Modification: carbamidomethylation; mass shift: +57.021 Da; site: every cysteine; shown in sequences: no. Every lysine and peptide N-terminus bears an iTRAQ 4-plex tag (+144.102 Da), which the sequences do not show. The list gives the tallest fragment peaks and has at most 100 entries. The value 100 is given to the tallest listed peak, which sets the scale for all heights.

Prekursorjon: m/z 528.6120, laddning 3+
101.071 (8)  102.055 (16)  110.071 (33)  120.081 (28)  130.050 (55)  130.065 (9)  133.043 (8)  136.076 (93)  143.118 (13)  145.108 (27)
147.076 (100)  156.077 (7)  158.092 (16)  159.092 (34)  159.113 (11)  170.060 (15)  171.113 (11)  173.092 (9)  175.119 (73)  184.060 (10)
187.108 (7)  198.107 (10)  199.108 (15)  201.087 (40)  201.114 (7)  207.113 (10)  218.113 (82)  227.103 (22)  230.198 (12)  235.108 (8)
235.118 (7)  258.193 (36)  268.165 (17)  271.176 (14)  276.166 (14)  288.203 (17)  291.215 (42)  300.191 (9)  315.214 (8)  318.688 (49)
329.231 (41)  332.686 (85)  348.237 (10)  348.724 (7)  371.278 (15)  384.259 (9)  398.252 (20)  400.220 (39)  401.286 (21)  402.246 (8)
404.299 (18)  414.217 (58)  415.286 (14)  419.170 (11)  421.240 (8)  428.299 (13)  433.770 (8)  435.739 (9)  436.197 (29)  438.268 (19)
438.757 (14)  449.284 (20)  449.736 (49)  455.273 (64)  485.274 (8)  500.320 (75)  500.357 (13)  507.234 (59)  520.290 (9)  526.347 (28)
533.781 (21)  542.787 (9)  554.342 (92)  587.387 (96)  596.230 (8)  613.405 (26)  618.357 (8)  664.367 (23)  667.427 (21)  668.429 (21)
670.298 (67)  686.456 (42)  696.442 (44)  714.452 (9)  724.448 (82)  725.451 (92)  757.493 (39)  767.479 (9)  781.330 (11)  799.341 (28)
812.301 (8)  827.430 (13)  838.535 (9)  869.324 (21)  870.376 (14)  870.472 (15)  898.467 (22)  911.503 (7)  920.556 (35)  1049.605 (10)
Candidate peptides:
- LIELTAEYACTR	high
Modifications: only the fixed ones; Elemental formula: C66[13C]3H114N17[15N]O22S; Precursor mass error: -0.3 ppm; Intensity explained: 27%; Source protein: Complex I assembly factor ACAD9, mitochondrial (Acad9, Q8JZN5); Location: 322-333; Observed mass: 1582.814 Da
Ions assigned: 102.055 imm(E), 133.043 imm(C(cam)), 136.076 imm(Y), 145.108 cleaved tag, 158.092 y1-NH3, 175.119 y1, 230.198 a1, 258.193 b1, 276.166 y2, 371.278 b2, 419.170 y3-NH3, 436.197 y3, 500.320 b3, 507.234 y4, 613.405 b4, 670.298 y5, 686.456 a5, 696.442 b5-H2O, 714.452 b5, 767.479 b6-H2O, 781.330 y6-H2O, 799.341 y6, 870.376 y7

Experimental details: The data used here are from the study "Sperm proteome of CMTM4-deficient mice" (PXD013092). The analysed material came from Mus musculus. Experimental condition: material: sperm; itraq mix: Cmtm4 knockout and wild type. Enzymatic digestion was performed using trypsin. The measurements were made on Q Exactive.